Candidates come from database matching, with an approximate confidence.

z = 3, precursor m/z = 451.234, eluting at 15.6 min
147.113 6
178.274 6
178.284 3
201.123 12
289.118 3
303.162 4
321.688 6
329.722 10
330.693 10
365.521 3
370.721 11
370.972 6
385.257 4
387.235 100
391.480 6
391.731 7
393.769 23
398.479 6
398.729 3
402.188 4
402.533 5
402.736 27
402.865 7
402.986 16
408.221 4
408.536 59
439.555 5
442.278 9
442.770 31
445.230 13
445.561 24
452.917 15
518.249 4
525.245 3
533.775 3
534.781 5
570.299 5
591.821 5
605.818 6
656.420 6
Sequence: ERYREWERK
Match probability: 90%
Modifications: none
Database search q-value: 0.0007
Peak identities: 147.113 y1+, 303.162 b4++, 408.221 y8+++, 445.230 parent-H2O+++, 445.561 parent-NH3+++, 525.245 b7++, 533.775 y7++

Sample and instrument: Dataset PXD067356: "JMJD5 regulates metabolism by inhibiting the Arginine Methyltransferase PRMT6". The study's record names Homo sapiens and Mus musculus. Sample conditions: genotype: JMJD5 catalytically dead mutant. Proteins were cut into peptides with trypsin. The peptide ions were fragmented by HCD; the mass spectrometer was Orbitrap Fusion Lumos.